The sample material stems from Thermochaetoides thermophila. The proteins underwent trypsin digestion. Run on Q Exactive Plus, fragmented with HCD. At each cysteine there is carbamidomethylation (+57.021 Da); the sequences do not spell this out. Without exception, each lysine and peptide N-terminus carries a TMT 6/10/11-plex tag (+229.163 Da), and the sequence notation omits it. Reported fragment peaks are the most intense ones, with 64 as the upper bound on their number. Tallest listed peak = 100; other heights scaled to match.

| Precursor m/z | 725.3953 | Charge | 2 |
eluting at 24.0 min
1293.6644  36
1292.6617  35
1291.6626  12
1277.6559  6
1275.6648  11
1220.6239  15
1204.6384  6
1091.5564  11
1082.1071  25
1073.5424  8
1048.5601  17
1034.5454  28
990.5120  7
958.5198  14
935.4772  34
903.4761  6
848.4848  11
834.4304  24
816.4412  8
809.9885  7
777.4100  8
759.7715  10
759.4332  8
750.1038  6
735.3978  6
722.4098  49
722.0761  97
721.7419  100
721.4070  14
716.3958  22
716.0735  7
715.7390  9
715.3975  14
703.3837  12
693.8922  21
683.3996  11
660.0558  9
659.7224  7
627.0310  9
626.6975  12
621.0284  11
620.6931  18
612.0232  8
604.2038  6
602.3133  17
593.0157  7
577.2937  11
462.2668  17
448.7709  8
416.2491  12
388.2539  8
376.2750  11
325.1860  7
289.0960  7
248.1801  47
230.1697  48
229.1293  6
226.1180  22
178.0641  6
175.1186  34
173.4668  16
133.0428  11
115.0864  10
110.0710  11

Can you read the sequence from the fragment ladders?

Since the precursor at m/z 725.3953 has charge 2+, its neutral mass is 1448.776 Da.

Reading the y ions from the C-terminus, with water plus a proton (19.018) as the start:
y1 175.1186: +156.1008 = R
y? 735.3978: +560.2792 = a gap that this step does not resolve
y? 848.4848: +113.0870 = L/I
y? 1034.5454: +186.0606 = a gap (could be W, or A + D, or E + G, in either order)
From the end of the y ladder to the whole peptide (MH+): 415.24 = W with the terminal +229.16

b series, read from the N-terminus, starting from a proton (1.007):
b1 416.2491: +415.2418 = W with the terminal +229.16
b? 602.3133: +186.0642 = a gap (could be W, or A + D, or E + G, in either order)
b? 715.3975: +113.0842 = L/I
b? 816.4412: +101.0437 = T
b? 903.4761: +87.0349 = S
b? 990.5120: +87.0359 = S
b? 1091.5564: +101.0444 = T
b? 1204.6384: +113.0820 = L/I
b? 1275.6648: +71.0264 = A
Between the last b ion and the whole peptide (MH+ - H2O): 156.11 = R

What the steps support is W(186.0642 Da)LTSSTLAR; they leave the rest open. Each L may be isoleucine.

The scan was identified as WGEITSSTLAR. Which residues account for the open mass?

- GE: calculated 186.064, observed 186.0642
Its calculated mass is 1448.783 Da, and the precursor gives 1448.776.

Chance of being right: 0.99
Identified fragments: 175.1186 (y1), 735.3978 (y7), 848.4848 (y8), 1034.5454 (y10), 416.2491 (b1), 602.3133 (b3), 715.3975 (b4), 816.4412 (b5), 903.4761 (b6), 990.5120 (b7), 1091.5564 (b8), 1204.6384 (b9), 1275.6648 (b10), 229.1293 (y2-NH3), 1073.5424 (b8-H2O), 388.2539 (a1), 716.3958 (precursor-H2O^2), 230.1697 (whole tag)